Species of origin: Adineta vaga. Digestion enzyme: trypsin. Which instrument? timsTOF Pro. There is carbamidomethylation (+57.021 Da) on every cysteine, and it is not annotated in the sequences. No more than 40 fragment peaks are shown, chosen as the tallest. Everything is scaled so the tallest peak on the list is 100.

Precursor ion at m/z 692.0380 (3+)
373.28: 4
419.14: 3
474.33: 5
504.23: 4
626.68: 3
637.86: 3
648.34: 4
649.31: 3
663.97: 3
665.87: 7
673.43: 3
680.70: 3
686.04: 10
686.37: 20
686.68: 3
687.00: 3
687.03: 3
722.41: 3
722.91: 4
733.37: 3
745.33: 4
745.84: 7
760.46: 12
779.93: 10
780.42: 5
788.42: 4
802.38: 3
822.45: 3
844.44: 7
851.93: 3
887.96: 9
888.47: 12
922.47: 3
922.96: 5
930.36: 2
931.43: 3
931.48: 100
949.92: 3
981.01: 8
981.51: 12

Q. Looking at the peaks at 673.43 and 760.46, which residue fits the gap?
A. The separation is 87.03, consistent with serine (S) at residue mass 87.03.

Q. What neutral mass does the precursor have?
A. From (m/z − 1.00728) × 3 we get 2073.092 Da.

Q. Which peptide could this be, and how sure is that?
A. LVSSEDIGRDELSAQTLLK
Estimated confidence: 99%

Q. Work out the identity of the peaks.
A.
m/z 373.28: y3
m/z 419.14: internal SSED
m/z 474.33: y4
m/z 649.31: b12-NH3++
m/z 665.87: y12++
m/z 673.43: y6
m/z 686.04: parent-H2O+++
m/z 686.37: parent-NH3+++
m/z 722.41: y13++
m/z 722.91: y13++ M+1
m/z 760.46: y7
m/z 779.93: y14++
m/z 844.44: y15++
m/z 887.96: y16++
m/z 888.47: y16++ M+1
m/z 922.47: y17-H2O++
m/z 922.96: y17-NH3++
m/z 931.48: y17++
m/z 981.01: y18++
m/z 981.51: y18++ M+1

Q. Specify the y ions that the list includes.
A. y3, y4, y6, y7, y12, y13, y14, y15, y16, y17 and y18.

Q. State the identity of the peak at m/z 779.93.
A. Peak m/z 779.93 -> y14++: the last 14 residues (DIGRDELSAQTLLK), charge 2+.

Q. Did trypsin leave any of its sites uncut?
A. Yes: after R9 (1 in all).

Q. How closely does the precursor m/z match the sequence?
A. Theoretical m/z 692.0391; mass error -1.5 ppm.